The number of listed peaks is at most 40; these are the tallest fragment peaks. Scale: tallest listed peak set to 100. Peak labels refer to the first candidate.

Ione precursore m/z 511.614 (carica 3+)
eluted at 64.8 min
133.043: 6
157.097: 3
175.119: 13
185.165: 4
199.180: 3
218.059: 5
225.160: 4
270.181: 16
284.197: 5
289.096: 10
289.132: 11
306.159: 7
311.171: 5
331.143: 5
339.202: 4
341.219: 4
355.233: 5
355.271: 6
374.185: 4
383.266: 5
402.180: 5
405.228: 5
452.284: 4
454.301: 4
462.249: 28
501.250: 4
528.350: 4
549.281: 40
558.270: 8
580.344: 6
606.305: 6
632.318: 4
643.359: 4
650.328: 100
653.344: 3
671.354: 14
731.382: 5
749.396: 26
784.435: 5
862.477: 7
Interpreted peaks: 175.119 y1, 306.159 y2, 405.228 y3, 462.249 y4, 549.281 y5, 650.328 y6, 749.396 y7, 862.477 y8, 157.097 b2, 270.181 b3, 383.266 b4, 454.301 b5, 671.354 b7, 784.435 b8, 289.132 y2-NH3, 731.382 y7-H2O, 653.344 b7-H2O, 355.271 a4, 643.359 a7, 218.059 int GC(cam), 284.197 int GLI, 289.096 int AGC(cam), 331.143 int GC(cam)L, 355.233 int GLIA, 402.180 int IAGC(cam), 133.043 immonium C(cam)
Possible sequences: {"VGLIAGC(cam)LVTSGVMR": "99%"}
Molecular formula: C65H117N19O19S2
Intensity explained: 85%
Cleavages seen: 12 of 14
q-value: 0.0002
Taxon: Mycobacterium tuberculosis
Neutral mass: 1531.820 Da
Residues whose order the peaks leave open: V1-G2, G6-C7

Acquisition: Source organism: Mycobacterium tuberculosis TBR27. Membrane domains of Mycobacterium tuberculosis were separated by sucrose density gradient into the inner membrane domain (IMD) and the conventional plasma membrane-cell wall fraction (PM-CW). Proteomes were compared in biological triplicates. A separate IP experiment used PyrD-HA to purify IMD vesicles, with wild-type as negative control. Sample details: material: inner membrane domain fraction; medium: Middlebrook 7H9 with OADC. Proteins were digested with trypsin. Measured on Q Exactive.